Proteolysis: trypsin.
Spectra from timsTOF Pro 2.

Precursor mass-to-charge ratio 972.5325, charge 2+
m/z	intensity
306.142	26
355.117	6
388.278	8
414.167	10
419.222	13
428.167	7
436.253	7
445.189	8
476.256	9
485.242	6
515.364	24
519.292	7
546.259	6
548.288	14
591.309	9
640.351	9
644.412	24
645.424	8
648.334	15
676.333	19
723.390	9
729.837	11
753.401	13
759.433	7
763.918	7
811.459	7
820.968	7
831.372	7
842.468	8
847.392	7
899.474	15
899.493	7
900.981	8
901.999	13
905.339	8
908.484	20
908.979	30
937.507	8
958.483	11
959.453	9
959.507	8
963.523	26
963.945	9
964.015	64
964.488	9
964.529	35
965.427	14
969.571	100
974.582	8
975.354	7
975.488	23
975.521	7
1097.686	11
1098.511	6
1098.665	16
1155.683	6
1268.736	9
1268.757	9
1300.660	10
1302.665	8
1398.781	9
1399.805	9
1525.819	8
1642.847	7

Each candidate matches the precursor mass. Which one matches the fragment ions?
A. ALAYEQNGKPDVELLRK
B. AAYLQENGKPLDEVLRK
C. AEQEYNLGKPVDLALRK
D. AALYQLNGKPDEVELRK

AAYLQENGKPLDEVLRK, choice B. The counts of b and y ions that match are 9 for A, 14 for B, 1 for C and 5 for D.

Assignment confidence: 0.99
Annotation: 969.571 y8; 964.015 precursor-NH3(2+); 306.142 b3; 963.523 precursor-H2O(2+); 515.364 y4; 644.412 y5; 975.488 b9; 676.333 b6; 648.334 a6; 899.474 b16(2+); 419.222 b4; 1097.686 y9; 1300.660 b12; 1268.736 y11; 1525.819 y13; 847.392 b8; 759.433 y6; 811.459 y14-NH3(2+)